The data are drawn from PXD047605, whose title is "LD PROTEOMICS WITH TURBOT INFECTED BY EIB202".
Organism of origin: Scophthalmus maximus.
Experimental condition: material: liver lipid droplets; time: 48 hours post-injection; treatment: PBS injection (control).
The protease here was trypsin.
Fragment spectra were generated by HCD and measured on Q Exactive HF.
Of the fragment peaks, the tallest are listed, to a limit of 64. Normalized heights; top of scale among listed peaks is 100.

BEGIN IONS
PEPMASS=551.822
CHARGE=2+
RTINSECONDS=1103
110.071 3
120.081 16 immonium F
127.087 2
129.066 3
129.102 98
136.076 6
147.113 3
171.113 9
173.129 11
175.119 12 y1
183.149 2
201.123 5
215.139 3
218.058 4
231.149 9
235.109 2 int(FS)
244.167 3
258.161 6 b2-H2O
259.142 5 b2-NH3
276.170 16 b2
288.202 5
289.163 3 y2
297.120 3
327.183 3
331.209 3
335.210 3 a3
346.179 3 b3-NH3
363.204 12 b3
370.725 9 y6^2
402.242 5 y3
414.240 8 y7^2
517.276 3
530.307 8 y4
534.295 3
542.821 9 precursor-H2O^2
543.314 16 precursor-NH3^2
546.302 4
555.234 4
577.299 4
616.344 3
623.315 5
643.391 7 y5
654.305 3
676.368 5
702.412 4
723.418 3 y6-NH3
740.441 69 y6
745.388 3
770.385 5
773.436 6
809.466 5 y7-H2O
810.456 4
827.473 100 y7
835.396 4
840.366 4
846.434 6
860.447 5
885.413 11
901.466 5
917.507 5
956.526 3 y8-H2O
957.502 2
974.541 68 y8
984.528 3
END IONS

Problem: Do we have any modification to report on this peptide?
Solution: Modifications to report: none.

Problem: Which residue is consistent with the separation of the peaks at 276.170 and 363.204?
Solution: It works out to 87.034, which fits serine (S) (residue mass 87.032).

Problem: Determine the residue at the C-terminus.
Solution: Residue: arginine (R).

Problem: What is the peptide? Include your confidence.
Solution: KFSPIQINR
ID confidence: 0.99

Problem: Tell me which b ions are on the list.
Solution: b2 and b3.